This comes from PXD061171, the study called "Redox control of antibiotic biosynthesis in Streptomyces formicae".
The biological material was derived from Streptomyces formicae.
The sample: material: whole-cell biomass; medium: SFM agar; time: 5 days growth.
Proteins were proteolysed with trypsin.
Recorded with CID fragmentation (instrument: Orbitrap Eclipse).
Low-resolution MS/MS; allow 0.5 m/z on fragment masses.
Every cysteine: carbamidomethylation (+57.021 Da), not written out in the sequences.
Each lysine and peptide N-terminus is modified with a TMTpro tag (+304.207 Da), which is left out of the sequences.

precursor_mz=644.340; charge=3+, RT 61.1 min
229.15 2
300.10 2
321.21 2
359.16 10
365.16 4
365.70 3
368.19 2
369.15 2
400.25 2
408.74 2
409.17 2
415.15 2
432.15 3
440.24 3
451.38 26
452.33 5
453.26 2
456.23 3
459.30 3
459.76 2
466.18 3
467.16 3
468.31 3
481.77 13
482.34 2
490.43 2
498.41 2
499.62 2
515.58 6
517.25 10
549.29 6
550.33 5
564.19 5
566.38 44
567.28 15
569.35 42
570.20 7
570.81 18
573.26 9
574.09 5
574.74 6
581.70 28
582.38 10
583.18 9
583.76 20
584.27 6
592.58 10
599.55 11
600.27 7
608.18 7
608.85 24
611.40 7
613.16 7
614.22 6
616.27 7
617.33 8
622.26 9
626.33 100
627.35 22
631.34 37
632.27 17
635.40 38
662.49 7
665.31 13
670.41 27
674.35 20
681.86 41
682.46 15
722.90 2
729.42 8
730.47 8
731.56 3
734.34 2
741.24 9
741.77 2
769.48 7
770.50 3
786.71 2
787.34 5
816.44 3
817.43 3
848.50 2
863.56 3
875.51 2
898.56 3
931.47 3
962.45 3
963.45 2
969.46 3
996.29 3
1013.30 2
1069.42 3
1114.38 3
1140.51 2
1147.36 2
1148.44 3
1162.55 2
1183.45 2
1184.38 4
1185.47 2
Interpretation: GEGGEEVAEVTPLPSR [highly likely]
Mods: only the fixed ones
Formula: C76[13C]7H136N20[15N]2O30
Intensity explained: 29%
Bond coverage: 8 of 15
Species: Streptomyces formicae
Measured neutral mass: 1929.998 Da
Order taken from the database: G1-E5, P12-L13, P14-R16
Peaks accounted for:
y3 359.16
b7^2 481.77
b8^2 517.25
y5 569.35
y5 M+1 570.20
b9^2 581.70
y11^2 599.55
b10-H2O^2 622.26
b10^2 631.34
y6 670.41
b11^2 681.86
b5 734.34
y7 769.48
y7 M+1 770.50
b6 863.56
y8 898.56
b7 962.45
b7 M+1 963.45
y9 969.46
b9 1162.55